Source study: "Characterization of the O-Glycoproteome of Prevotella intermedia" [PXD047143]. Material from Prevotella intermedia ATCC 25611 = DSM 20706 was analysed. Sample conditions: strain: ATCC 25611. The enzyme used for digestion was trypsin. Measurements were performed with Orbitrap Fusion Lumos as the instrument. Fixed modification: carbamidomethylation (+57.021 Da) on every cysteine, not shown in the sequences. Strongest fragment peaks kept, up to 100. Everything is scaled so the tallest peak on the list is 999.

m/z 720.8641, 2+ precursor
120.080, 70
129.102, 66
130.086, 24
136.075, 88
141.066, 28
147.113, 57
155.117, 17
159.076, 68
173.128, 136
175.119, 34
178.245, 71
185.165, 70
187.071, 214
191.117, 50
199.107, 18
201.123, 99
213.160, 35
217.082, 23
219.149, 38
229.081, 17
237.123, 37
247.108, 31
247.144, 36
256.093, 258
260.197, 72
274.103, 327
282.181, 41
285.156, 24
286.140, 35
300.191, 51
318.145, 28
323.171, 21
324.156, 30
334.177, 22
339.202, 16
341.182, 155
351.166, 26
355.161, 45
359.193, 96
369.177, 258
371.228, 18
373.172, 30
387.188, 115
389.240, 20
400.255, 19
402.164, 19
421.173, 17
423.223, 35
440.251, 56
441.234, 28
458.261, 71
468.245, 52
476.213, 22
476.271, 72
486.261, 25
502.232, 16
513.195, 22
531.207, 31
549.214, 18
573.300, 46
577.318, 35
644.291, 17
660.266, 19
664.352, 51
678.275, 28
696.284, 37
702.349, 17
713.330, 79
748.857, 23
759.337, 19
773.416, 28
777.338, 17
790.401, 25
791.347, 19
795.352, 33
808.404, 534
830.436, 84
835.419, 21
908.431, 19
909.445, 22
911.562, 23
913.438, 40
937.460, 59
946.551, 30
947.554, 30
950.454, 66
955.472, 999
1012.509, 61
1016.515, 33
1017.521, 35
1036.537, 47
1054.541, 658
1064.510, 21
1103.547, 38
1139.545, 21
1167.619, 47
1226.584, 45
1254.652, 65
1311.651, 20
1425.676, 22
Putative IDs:
  GESIVFSGSTSEIK - 99%
Modifications: none | Chemical formula: C62H101N15O24 | Error: -0.5 ppm | Explained intensity: 71% | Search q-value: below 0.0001 | Precursor neutral mass: 1439.714 Da
Identified fragments: 955.472 y9 | 1054.541 y10 | 808.404 y8 | 274.103 b3 | 256.093 b3-H2O | 369.177 b4-H2O | 187.071 b2 | 173.128 internal SI-CO | 387.188 b4 | 201.123 internal SI | 359.193 a4 | 476.271 y4 | 260.197 y2 | 458.261 y4-H2O | 185.165 internal IV-CO | 120.080 immonium F | 159.076 a2 | 129.102 y1-H2O | 1254.652 y12 | 937.460 y9-H2O | 147.113 y1 | 468.245 b5-H2O | 664.352 y6 | 300.191 internal SIV | 1036.537 y10-H2O | 1167.619 y11 | 282.181 internal SIV-H2O | 219.149 internal VF-CO | 247.144 internal VF | 577.318 y5 | 213.160 internal IV | 790.401 y8-H2O | 486.261 b5 | 130.086 y1-NH3 | 217.082 internal ES | 334.177 internal VFS | 389.240 y3 | 371.228 y3-H2O | 702.349 b7-H2O